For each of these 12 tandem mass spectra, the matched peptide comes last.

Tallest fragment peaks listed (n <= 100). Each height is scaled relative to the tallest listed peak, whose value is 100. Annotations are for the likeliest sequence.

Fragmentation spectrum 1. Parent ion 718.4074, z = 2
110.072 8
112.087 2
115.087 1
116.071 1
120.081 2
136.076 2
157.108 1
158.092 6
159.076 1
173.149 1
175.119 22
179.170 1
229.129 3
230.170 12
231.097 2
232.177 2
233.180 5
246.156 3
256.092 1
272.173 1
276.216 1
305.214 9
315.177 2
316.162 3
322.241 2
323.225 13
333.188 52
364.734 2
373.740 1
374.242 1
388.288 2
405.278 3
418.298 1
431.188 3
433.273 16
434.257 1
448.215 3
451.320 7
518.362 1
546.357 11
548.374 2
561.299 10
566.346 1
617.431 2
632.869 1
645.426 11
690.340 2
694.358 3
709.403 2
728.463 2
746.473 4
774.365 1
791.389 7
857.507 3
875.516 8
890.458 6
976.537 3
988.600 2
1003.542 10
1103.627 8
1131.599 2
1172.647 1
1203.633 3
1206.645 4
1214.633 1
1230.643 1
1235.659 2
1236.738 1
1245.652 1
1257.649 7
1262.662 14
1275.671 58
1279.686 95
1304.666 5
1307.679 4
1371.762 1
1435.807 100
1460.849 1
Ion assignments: Imm-R-NH3 = 112.087, y1-H2O = 157.108, y1-NH3 = 158.092, y1 = 175.119, y2-NH3 = 229.129, y2 = 246.156, cleaved tag = 305.214, y3-H2O = 315.177, y3-NH3 = 316.162, y3 = 333.188, a1 = 405.278, y4-NH3 = 431.188, b1 = 433.273, y4 = 448.215, a2 = 518.362, b2 = 546.357, y5 = 561.299, a3 = 617.431, b3 = 645.426, y6 = 690.340, precursor-H2O++ = 709.403, b4-H2O = 728.463, b4 = 746.473, y7-NH3 = 774.365, y7 = 791.389, b5-H2O = 857.507, b5 = 875.516, y8 = 890.458, b6 = 988.600, y9 = 1003.542, b7 = 1103.627, b8-H2O = 1172.647, precursor = 1435.807
Matches:
1) [TMTpro]-QLVTELDSAR	99%
PTMs: a TMTpro tag on the N-terminus
Elemental formula: C55[13C]7H107N15[15N]2O21
Precursor neutral mass: 1434.800 Da

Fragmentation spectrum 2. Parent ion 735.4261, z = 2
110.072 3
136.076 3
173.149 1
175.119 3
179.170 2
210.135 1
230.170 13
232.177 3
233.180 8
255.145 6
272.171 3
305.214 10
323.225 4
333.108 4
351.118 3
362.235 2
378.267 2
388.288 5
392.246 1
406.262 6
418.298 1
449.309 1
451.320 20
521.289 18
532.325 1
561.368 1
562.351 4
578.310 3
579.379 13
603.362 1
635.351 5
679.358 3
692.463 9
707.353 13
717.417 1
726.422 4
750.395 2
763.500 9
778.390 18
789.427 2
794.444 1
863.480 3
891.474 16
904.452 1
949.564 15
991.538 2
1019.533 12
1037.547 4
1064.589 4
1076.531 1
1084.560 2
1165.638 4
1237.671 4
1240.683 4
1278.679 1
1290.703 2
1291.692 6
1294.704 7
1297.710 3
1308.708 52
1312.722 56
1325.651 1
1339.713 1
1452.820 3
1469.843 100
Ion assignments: cleaved tag = 305.214, a1 = 378.267, b1 = 406.262, y1 = 451.320, b2 = 521.289, y2-H2O = 561.368, y2-NH3 = 562.351, b3 = 578.310, y2 = 579.379, a4 = 679.358, y3 = 692.463, b4 = 707.353, precursor-H2O++ = 726.422, a5 = 750.395, y4 = 763.500, b5 = 778.390, a6 = 863.480, b6 = 891.474, y6 = 949.564, a7 = 991.538, b7 = 1019.533, y7 = 1064.589, precursor = 1469.843
Matches:
1) [TMTpro]-TDGEALQK[TMTpro]	99%
PTMs: a TMTpro tag on the N-terminus and a TMTpro tag on K8
Elemental formula: C51[13C]14H110N12[15N]4O21
Precursor neutral mass: 1468.838 Da

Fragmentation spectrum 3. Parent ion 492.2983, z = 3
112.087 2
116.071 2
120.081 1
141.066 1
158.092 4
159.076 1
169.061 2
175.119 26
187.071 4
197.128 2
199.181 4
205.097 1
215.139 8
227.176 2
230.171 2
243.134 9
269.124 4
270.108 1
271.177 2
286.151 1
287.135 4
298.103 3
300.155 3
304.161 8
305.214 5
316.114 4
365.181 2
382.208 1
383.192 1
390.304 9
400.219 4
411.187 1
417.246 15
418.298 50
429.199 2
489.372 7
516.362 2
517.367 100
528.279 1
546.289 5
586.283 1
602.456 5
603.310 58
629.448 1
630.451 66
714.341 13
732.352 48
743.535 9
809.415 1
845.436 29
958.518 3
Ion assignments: Imm-R-NH3 = 112.087, y1-NH3 = 158.092, internal EG-CO = 159.076, internal EG-H2O = 169.061, y1 = 175.119, internal EG = 187.071, internal IL-CO = 199.181, internal LE-CO = 215.139, internal IL = 227.176, internal LE = 243.134, y2-H2O = 286.151, y2-NH3 = 287.135, internal EGE-H2O = 298.103, internal LEG = 300.155, y2 = 304.161, cleaved tag = 305.214, internal EGE = 316.114, a1 = 390.304, y3-NH3 = 400.219, y3 = 417.246, b1 = 418.298, internal LEGE = 429.199, a2 = 489.372, b2 = 517.367, y4-H2O = 528.279, y4 = 546.289, y5-NH3 = 586.283, a3 = 602.456, y5 = 603.310, b3 = 630.451, y6-H2O = 714.341, y6 = 732.352, b4 = 743.535, y7 = 845.436, y8 = 958.518
Matches:
1) [TMTpro]-LVILEGELER	99%
PTMs: a TMTpro tag on the N-terminus
Elemental formula: C60[13C]7H116N14[15N]2O20
Precursor neutral mass: 1473.873 Da

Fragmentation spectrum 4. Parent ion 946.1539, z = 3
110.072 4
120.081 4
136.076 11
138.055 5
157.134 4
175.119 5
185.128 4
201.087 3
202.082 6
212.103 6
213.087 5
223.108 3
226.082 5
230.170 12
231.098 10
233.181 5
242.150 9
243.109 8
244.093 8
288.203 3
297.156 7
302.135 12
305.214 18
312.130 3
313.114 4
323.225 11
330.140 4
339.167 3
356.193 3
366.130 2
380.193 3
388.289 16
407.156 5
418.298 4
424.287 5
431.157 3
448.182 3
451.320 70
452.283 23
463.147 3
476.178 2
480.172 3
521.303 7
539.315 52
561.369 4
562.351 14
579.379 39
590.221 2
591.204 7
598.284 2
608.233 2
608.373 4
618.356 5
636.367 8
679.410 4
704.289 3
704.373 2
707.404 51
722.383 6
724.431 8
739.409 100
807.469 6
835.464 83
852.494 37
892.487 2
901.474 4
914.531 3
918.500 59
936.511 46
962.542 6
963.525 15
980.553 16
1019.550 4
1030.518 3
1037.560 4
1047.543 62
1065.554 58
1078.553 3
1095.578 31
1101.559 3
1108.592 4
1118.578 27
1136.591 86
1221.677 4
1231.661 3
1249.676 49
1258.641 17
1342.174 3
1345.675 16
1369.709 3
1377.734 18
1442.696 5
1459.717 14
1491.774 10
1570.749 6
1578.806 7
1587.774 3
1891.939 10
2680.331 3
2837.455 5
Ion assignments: Imm-F = 120.081, Imm-Y = 136.076, internal AL-CO = 157.134, internal AL = 185.128, internal EA = 201.087, internal NS = 202.082, internal TE-H2O = 213.087, internal TE = 231.098, internal LQ = 242.150, internal QN = 243.109, internal DQ = 244.093, internal PAQ = 297.156, internal TEA = 302.135, cleaved tag = 305.214, internal QNS-H2O = 312.130, internal QNS = 330.140, internal LQN = 356.193, internal SYD = 366.130, internal YDQ = 407.156, a1 = 424.287, y1 = 451.320, b1 = 452.283, internal NSYD = 480.172, b2-H2O = 521.303, b2 = 539.315, y2-H2O = 561.369, y2-NH3 = 562.351, y2 = 579.379, internal PAQTEA = 598.284, a3 = 608.373, b3-H2O = 618.356, b3 = 636.367, a4 = 679.410, b4 = 707.404, y3-NH3 = 722.383, y3 = 739.409, a5 = 807.469, b5 = 835.464, y4 = 852.494, b6-H2O = 918.500, b6 = 936.511, y5-NH3 = 963.525, y5 = 980.553, a7 = 1037.560, b7-H2O = 1047.543, b7 = 1065.554, y6-NH3 = 1078.553, y6 = 1095.578, a8 = 1108.592, b8-H2O = 1118.578, b8 = 1136.591, a9 = 1221.677, b9-H2O = 1231.661, b9 = 1249.676, y7 = 1258.641, y8 = 1345.675, b10 = 1377.734, y9-NH3 = 1442.696, y9 = 1459.717, b11 = 1491.774, y10-NH3 = 1570.749, b12 = 1578.806, y10 = 1587.774
Matches:
1) [TMTpro]-FSPAQTEALQNSYDQLC[Carbamidomethyl]QK[TMTpro]	99%
PTMs: a TMTpro tag on the N-terminus, carbamidomethylation on C17 and a TMTpro tag on K19
Elemental formula: C111[13C]14H196N28[15N]4O40S
Precursor neutral mass: 2835.440 Da

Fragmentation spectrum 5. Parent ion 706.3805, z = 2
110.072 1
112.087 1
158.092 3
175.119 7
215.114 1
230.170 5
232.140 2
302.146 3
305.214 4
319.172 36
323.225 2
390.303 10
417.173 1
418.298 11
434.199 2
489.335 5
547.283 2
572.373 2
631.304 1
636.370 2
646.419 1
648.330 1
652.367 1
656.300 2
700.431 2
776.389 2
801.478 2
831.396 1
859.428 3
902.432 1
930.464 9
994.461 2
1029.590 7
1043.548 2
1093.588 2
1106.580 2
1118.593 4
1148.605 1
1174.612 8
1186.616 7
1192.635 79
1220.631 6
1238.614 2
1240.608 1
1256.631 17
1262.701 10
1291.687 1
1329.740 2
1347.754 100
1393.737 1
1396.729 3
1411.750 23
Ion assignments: Imm-R-NH3 = 112.087, y1-NH3 = 158.092, y1 = 175.119, y2-NH3 = 215.114, y2 = 232.140, y3-NH3 = 302.146, cleaved tag = 305.214, y3 = 319.172, a1 = 390.303, y4-NH3 = 417.173, b1 = 418.298, y4 = 434.199, b2 = 489.335, y5 = 547.283, b3-CH4SO = 572.373, y6-NH3 = 631.304, b3 = 636.370, y6 = 648.330, b4-CH4SO = 700.431, y7 = 776.389, b5-CH4SO = 801.478, y8-CH4SO = 859.428, y9-CH4SO = 930.464, y9 = 994.461, b7-CH4SO = 1029.590, b7 = 1093.588, precursor = 1411.750
Matches:
1) [TMTpro]-IAM[Oxidation]QTLDSGR	99%
PTMs: a TMTpro tag on the N-terminus and oxidation on M3
Elemental formula: C52[13C]7H103N15[15N]2O20S
Precursor neutral mass: 1410.746 Da

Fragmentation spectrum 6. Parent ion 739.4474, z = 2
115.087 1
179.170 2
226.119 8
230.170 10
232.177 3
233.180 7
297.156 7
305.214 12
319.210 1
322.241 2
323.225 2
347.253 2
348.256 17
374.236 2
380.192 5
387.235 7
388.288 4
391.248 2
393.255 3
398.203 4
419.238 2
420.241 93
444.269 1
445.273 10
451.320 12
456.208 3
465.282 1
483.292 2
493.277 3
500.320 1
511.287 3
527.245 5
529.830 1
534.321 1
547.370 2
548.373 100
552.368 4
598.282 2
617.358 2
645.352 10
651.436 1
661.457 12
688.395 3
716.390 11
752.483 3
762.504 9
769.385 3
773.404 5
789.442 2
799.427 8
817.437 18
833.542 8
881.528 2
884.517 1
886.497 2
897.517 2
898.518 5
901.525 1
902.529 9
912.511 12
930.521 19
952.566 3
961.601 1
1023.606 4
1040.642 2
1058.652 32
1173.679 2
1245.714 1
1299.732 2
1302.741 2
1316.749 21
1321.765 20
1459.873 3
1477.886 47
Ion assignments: internal PQ = 226.119, internal PQA = 297.156, cleaved tag = 305.214, internal PQAT = 398.203, b1 = 420.241, y1 = 451.320, internal PQATL = 511.287, y7++ = 529.830, y2 = 548.373, a3 = 617.358, b3 = 645.352, y3 = 661.457, a4 = 688.395, b4 = 716.390, y4 = 762.504, a5 = 789.442, b5-H2O = 799.427, b5 = 817.437, y5 = 833.542, a6 = 902.529, b6-H2O = 912.511, b6 = 930.521, y6 = 961.601, y7-H2O = 1040.642, y7 = 1058.652, precursor = 1477.886
Matches:
1) [TMTpro]-DPQATLPK[TMTpro]	99%
PTMs: a TMTpro tag on the N-terminus and a TMTpro tag on K8
Elemental formula: C54[13C]14H114N12[15N]4O19
Precursor neutral mass: 1476.880 Da

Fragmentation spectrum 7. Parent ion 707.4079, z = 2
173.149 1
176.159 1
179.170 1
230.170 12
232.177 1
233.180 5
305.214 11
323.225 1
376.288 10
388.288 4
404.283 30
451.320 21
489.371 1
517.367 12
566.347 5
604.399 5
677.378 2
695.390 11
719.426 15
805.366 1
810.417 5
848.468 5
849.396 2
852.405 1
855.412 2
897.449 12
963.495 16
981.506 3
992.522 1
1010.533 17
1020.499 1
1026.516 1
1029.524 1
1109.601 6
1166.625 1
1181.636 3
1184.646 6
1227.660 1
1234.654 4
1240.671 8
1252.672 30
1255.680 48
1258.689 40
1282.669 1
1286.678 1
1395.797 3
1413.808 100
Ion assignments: cleaved tag = 305.214, a1 = 376.288, b1 = 404.283, y1 = 451.320, a2 = 489.371, b2 = 517.367, y2 = 566.347, b3 = 604.399, y3-H2O = 677.378, y3 = 695.390, b4 = 719.426, y4 = 810.417, b5 = 848.468, y5 = 897.449, b6 = 963.495, y6-H2O = 992.522, y6 = 1010.533, precursor = 1413.808
Matches:
1) [TMTpro]-VLSDEDK[TMTpro]	99%
PTMs: a TMTpro tag on the N-terminus and a TMTpro tag on K7
Elemental formula: C49[13C]14H106N10[15N]4O21
Precursor neutral mass: 1412.801 Da

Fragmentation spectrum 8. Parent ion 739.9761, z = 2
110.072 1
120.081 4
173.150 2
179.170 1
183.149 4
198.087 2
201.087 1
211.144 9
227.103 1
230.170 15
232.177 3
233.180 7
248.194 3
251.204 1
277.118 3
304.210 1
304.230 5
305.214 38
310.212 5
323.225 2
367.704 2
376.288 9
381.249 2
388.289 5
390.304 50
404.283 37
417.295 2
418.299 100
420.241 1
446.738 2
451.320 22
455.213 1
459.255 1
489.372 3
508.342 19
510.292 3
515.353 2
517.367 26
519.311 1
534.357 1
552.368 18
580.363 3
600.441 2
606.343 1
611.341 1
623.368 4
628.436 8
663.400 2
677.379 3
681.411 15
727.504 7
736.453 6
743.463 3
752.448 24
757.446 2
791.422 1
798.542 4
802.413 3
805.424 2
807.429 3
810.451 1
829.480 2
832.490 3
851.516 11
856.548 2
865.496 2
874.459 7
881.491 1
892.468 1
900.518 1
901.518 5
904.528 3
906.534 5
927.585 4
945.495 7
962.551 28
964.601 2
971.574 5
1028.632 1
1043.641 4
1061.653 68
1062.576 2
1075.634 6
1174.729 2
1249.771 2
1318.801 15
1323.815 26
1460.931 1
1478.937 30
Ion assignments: internal PL-CO = 183.149, internal AE = 201.087, internal PL = 211.144, cleaved tag = 305.214, internal PLV = 310.212, internal PLVA = 381.249, a1 = 390.304, b1 = 418.299, y1 = 451.320, internal PLVAE = 510.292, b2 = 515.353, y2-H2O = 534.357, y2 = 552.368, a3 = 600.441, internal PLVAET = 611.341, b3 = 628.436, y3-H2O = 663.400, y3 = 681.411, b4 = 727.504, y4 = 752.448, b5 = 798.542, y5 = 851.516, b6 = 927.585, y6 = 964.601, b7 = 1028.632, y7-H2O = 1043.641, y7 = 1061.653, precursor = 1478.937
Matches:
1) [TMTpro]-IPLVAETK[TMTpro]	99%
PTMs: a TMTpro tag on the N-terminus and a TMTpro tag on K8
Elemental formula: C56[13C]14H121N11[15N]4O18
Precursor neutral mass: 1477.938 Da

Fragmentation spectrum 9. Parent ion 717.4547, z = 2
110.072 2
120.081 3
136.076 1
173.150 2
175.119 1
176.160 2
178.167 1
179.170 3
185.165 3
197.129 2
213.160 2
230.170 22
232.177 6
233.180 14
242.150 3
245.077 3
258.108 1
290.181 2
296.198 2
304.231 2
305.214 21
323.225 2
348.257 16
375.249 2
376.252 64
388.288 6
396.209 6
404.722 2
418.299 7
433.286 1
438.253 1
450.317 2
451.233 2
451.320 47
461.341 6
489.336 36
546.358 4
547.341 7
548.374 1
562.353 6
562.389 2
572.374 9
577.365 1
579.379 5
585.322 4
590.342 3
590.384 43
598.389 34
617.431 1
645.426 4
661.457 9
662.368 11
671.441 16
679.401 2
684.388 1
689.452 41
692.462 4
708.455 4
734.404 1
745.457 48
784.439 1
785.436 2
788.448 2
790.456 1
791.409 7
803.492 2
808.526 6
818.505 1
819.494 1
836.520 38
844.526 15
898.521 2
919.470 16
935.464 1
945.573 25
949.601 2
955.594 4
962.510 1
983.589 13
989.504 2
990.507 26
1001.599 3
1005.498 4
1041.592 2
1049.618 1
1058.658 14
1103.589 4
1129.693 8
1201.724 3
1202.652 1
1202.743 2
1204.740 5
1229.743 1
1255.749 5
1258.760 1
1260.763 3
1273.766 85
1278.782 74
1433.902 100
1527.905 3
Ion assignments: Imm-F = 120.081, cleaved tag = 305.214, a1 = 348.257, b1 = 376.252, y1 = 451.320, a2 = 461.341, b2 = 489.336, a3 = 562.389, b3-H2O = 572.374, b3 = 590.384, y2 = 598.389, a4 = 661.457, b4-H2O = 671.441, b4 = 689.452, precursor-H2O++ = 708.455, y3 = 745.457, a5 = 808.526, b5-H2O = 818.505, b5 = 836.520, y4 = 844.526, y5 = 945.573, a6 = 955.594, b6 = 983.589, y6 = 1058.658, precursor = 1433.902
Matches:
1) [TMTpro]-AITVFFK[TMTpro]	99%
PTMs: a TMTpro tag on the N-terminus and a TMTpro tag on K7
Elemental formula: C58[13C]14H114N10[15N]4O15
Precursor neutral mass: 1432.895 Da

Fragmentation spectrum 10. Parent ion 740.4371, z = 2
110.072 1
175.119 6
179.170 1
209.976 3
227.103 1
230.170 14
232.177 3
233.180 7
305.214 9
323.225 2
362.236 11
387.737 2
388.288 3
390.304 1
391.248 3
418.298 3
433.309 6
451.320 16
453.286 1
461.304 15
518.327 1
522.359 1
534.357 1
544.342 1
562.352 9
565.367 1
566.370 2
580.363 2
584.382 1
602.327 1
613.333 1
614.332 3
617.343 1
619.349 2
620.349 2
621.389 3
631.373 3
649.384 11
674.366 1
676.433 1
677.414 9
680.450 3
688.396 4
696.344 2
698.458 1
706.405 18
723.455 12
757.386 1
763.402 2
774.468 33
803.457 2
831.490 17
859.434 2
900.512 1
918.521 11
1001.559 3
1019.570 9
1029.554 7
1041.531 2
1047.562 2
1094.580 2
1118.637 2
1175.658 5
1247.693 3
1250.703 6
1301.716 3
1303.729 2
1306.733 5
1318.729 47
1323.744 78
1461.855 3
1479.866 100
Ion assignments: cleaved tag = 305.214, b1 = 362.236, y4++ = 387.737, a2 = 433.309, y1 = 451.320, b2 = 461.304, a3 = 534.357, b3-H2O = 544.342, b3 = 562.352, y2 = 580.363, a4 = 621.389, b4-H2O = 631.373, b4 = 649.384, y3 = 677.414, b5-H2O = 688.396, b5 = 706.405, y4 = 774.468, b6 = 803.457, y5 = 831.490, b7 = 900.512, y6 = 918.521, y7-H2O = 1001.559, y7 = 1019.570, b8 = 1029.554, y8 = 1118.637, precursor = 1479.866
Matches:
1) [TMTpro]-GVTSGPPEK[TMTpro]	99%
PTMs: a TMTpro tag on the N-terminus and a TMTpro tag on K9
Elemental formula: C53[13C]14H112N12[15N]4O20
Precursor neutral mass: 1478.860 Da

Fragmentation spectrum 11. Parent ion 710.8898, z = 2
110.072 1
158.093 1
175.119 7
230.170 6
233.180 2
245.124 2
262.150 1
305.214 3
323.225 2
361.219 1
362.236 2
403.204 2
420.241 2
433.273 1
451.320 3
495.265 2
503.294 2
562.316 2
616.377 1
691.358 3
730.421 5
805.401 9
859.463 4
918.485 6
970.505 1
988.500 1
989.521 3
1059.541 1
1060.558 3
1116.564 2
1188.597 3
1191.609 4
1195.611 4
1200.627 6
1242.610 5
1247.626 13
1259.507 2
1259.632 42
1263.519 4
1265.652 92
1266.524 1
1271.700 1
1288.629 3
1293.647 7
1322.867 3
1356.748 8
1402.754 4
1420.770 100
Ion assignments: y1-NH3 = 158.093, y1 = 175.119, y2-NH3 = 245.124, y2 = 262.150, cleaved tag = 305.214, y3 = 361.219, b1 = 362.236, b2 = 433.273, y5 = 503.294, b3 = 562.316, y6 = 616.377, b4 = 691.358, y7 = 730.421, b5 = 805.401, y8 = 859.463, b6 = 918.485, y9 = 988.500, b7 = 989.521, y10 = 1059.541, b8 = 1060.558, precursor = 1420.770
Matches:
1) [TMTpro]-GAEENIAAVSR	90%
PTMs: a TMTpro tag on the N-terminus
Elemental formula: C53[13C]7H102N16[15N]2O21
Precursor neutral mass: 1419.765 Da

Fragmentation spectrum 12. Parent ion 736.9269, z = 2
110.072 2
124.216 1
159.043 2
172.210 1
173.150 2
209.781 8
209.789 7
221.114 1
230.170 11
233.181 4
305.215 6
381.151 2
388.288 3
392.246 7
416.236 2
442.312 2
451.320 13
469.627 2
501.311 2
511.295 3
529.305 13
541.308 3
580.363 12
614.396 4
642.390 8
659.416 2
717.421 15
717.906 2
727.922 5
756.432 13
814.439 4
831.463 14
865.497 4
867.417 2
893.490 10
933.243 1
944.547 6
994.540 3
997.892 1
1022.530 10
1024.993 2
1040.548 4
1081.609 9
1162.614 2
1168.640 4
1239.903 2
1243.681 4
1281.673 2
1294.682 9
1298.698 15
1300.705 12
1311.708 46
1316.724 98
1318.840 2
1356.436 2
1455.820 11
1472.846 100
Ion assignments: Imm-H = 110.072, cleaved tag = 305.215, internal NHE = 381.151, b1 = 392.246, y4++ = 416.236, y1 = 451.320, a2 = 501.311, b2-H2O = 511.295, b2 = 529.305, y6++ = 541.308, y2 = 580.363, a3 = 614.396, b3 = 642.390, y3 = 717.421, precursor-H2O++ = 727.922, b4 = 756.432, y4-NH3 = 814.439, y4 = 831.463, a5 = 865.497, b5 = 893.490, y5 = 944.547, a6 = 994.540, b6 = 1022.530, y6 = 1081.609, precursor = 1472.846
Matches:
1) [TMTpro]-SHLNHEK[TMTpro]	99%
PTMs: a TMTpro tag on the N-terminus and a TMTpro tag on K7
Elemental formula: C52[13C]14H107N15[15N]4O18
Precursor neutral mass: 1471.839 Da

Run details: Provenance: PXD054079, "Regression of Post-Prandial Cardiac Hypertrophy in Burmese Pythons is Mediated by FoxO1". Species sampled: Python bivittatus. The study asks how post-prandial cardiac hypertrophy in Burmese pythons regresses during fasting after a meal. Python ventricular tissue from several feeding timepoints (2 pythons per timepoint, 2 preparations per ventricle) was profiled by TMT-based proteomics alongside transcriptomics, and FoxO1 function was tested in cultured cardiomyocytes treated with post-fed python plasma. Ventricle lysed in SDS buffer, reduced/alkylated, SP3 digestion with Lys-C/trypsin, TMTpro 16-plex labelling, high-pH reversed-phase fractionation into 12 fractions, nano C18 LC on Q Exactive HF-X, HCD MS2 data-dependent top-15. Digest: trypsin. Instrument of acquisition: Q Exactive HF-X. The software merged each recognised isotope cluster into one peak at charge 1.